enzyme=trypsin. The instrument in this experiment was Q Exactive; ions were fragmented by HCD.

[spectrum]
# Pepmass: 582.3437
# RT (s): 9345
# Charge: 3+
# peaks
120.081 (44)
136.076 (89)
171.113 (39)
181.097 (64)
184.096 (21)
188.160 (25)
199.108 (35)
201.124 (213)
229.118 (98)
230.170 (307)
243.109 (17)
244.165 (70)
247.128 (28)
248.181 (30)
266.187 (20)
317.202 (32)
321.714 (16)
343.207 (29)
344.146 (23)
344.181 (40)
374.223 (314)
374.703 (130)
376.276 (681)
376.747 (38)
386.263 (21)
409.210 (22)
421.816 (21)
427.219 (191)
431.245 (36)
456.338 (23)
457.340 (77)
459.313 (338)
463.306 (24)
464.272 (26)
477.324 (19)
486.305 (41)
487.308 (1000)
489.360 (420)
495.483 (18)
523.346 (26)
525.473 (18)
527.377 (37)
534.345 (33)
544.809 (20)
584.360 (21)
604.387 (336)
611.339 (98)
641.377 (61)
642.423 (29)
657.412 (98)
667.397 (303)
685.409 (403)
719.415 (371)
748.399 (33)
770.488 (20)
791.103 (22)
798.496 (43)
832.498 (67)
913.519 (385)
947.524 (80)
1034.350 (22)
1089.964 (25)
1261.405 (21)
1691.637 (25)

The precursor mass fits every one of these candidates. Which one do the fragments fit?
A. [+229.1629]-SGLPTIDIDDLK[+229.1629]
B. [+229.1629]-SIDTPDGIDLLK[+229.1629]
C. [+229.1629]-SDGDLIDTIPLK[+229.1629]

Best fit: A
Count of matched b and y ions: 13 for A, 3 for B and 3 for C.

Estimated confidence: almost certain
Labelled peaks: internal GL 171.113, internal PT-H2O 181.097, internal PT 199.108, internal ID-CO 201.124, internal ID 229.118, tag ion 230.170, b1 317.202, internal DID 344.146, b2 374.223, y1 376.276, internal PTID 427.219, a3 459.313, b3 487.308, y2 489.360, b4 584.360, y3 604.387, a5 657.412, b5-H2O 667.397, b5 685.409, y4 719.415, b6 798.496, y5 832.498, b7 913.519, y6 947.524